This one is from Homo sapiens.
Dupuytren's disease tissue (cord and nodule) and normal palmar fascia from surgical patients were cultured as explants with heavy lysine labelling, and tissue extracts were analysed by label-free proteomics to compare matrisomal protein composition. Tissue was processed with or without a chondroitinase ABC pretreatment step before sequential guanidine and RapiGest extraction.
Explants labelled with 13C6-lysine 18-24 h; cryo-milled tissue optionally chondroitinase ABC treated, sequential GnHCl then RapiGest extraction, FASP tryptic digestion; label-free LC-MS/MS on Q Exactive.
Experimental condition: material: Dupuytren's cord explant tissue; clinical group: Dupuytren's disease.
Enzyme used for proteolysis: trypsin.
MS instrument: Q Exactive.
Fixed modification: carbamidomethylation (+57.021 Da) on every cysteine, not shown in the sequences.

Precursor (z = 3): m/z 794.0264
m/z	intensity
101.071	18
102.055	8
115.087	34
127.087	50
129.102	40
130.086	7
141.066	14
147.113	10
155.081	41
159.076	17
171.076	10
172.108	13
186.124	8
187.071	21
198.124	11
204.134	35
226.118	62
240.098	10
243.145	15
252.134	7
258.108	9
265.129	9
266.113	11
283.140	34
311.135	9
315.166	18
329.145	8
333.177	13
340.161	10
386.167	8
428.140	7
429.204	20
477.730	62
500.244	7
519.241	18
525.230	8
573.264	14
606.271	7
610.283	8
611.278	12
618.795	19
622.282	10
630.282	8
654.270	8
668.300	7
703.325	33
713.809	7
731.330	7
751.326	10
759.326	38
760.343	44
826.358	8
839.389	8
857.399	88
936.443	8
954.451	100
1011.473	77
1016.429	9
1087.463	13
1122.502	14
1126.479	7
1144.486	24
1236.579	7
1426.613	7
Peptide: GESGNKGEP[+15.9949]GSAGPQGPPGPSGEEGK
ID confidence: 70%
Observed mass: 2379.057 Da
Assigned peaks:
mz,ion
101.071,imm Q
102.055,imm E
127.087,GP-CO internal
129.102,y_1-H2O
130.086,y_1-NH3
147.113,y_1
155.081,GP internal
159.076,a_2
171.076,P[+15.9949]G internal
186.124,y_2-H2O
187.071,b_2
198.124,PQ-CO internal
204.134,y_2
226.118,PQ internal
240.098,P[+15.9949]GS-H2O internal
243.145,NK internal
252.134,GPP internal
258.108,P[+15.9949]GS internal
283.140,GPQ internal
315.166,y_3-H2O
329.145,P[+15.9949]GSA internal
333.177,y_3
340.161,GPQG internal
386.167,P[+15.9949]GSAG internal
428.140,b_5-NH3
429.204,y_9(2+)
477.730,y_10(2+)
519.241,y_5
525.230,PGPSGE internal
573.264,b_6
606.271,y_6
610.283,y_13-NH3(2+)
618.795,y_13(2+)
630.282,b_7
703.325,y_7
713.809,b_16(2+)
731.330,a_8
759.326,b_8
760.343,y_8
857.399,y_9
936.443,y_10-H2O
954.451,y_10
1011.473,y_11
1016.429,b_11
1087.463,b_12
1122.502,y_12-NH3
1126.479,b_13-H2O
1144.486,b_13
1236.579,y_13
1426.613,b_16